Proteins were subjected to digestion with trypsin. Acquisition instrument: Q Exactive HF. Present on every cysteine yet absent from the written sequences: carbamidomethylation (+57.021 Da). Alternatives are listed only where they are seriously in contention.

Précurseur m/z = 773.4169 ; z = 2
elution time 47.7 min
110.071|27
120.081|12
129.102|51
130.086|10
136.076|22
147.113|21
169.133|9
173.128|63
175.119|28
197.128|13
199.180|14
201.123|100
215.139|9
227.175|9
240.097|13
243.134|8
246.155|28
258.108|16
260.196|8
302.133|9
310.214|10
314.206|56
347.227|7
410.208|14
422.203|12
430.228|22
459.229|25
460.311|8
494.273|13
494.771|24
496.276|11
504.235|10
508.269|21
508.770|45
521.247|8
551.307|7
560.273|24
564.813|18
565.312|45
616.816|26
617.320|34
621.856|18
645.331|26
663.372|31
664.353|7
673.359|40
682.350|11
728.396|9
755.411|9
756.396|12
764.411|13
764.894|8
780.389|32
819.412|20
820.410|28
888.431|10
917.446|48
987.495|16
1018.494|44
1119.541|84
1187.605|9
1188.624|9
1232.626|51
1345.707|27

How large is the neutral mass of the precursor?
That works out to 1544.819 Da: (m/z − 1.00728) × 2.

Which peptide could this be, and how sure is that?
1. TVIITTHYIEEAR - 0.99

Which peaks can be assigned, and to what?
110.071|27 [immonium H]
120.081|12 [n/a]
129.102|51 [n/a]
130.086|10 [n/a]
136.076|22 [immonium Y]
147.113|21 [n/a]
169.133|9 [n/a]
173.128|63 [a2]
175.119|28 [y1]
197.128|13 [internal-IT-H2O]
199.180|14 [internal-II-CO]
201.123|100 [b2]
215.139|9 [internal-IT]
227.175|9 [internal-II]
240.097|13 [n/a]
243.134|8 [internal-IE]
246.155|28 [y2]
258.108|16 [n/a]
260.196|8 [n/a]
302.133|9 [n/a]
310.214|10 [n/a]
314.206|56 [b3]
347.227|7 [n/a]
410.208|14 [n/a]
422.203|12 [n/a]
430.228|22 [n/a]
459.229|25 [y7++]
460.311|8 [n/a]
494.273|13 [n/a]
494.771|24 [n/a]
496.276|11 [n/a]
504.235|10 [y4]
508.269|21 [n/a]
508.770|45 [n/a]
521.247|8 [n/a]
551.307|7 [n/a]
560.273|24 [y9++]
564.813|18 [n/a]
565.312|45 [n/a]
616.816|26 [y10++]
617.320|34 [y5]
621.856|18 [n/a]
645.331|26 [n/a]
663.372|31 [n/a]
664.353|7 [y11-H2O++]
673.359|40 [y11++]
682.350|11 [n/a]
728.396|9 [n/a]
755.411|9 [n/a]
756.396|12 [n/a]
764.411|13 [prec-H2O++]
764.894|8 [prec-NH3++]
780.389|32 [y6]
819.412|20 [n/a]
820.410|28 [n/a]
888.431|10 [n/a]
917.446|48 [y7]
987.495|16 [n/a]
1018.494|44 [y8]
1119.541|84 [y9]
1187.605|9 [n/a]
1188.624|9 [n/a]
1232.626|51 [y10]
1345.707|27 [y11]

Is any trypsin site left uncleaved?
None were missed.